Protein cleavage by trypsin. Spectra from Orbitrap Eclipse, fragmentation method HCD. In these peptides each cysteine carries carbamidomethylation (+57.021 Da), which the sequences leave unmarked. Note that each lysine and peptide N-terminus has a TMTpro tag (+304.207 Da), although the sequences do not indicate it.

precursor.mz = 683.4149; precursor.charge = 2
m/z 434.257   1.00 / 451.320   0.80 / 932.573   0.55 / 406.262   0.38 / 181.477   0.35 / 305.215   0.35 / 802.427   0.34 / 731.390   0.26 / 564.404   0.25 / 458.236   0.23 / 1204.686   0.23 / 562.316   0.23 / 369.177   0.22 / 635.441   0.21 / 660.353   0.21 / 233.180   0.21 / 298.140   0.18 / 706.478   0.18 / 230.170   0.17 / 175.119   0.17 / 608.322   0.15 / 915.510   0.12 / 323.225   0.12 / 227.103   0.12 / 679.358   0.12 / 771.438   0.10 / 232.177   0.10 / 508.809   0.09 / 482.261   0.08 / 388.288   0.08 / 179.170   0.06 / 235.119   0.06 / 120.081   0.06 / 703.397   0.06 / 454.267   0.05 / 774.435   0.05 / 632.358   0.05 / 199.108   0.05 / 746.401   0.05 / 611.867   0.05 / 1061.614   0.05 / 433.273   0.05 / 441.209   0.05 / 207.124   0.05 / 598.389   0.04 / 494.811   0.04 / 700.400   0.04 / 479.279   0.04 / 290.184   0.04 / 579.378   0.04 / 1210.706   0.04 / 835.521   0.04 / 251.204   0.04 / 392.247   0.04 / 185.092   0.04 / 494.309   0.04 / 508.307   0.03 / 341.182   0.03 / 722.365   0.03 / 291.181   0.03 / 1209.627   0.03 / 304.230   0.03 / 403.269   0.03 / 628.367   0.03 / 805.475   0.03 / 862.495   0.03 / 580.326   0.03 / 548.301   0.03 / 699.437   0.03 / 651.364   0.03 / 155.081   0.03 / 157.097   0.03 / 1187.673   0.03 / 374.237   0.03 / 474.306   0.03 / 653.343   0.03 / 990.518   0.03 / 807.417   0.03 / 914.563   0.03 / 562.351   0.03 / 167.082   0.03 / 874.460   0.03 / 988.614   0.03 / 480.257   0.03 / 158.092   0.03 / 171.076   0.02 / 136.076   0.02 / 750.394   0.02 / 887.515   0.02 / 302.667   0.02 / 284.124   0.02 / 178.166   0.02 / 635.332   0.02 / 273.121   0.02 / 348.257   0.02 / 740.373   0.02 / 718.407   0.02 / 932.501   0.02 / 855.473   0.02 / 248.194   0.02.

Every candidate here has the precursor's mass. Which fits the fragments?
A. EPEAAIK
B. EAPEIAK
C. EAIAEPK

Candidate A, EPEAAIK.

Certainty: very high
Peaks accounted for: 199.108 int. PE-CO | 227.103 int. PE | 298.140 int. PEA | 305.215 intact tag | 369.177 int. PEAA | 406.262 a1 | 434.257 b1 | 451.320 y1 | 482.261 int. PEAAI | 564.404 y2 | 632.358 a3 | 635.441 y3 | 660.353 b3 | 703.397 a4 | 706.478 y4 | 731.390 b4 | 774.435 a5 | 802.427 b5 | 835.521 y5 | 887.515 a6 | 914.563 y6-H2O | 915.510 b6 | 932.573 y6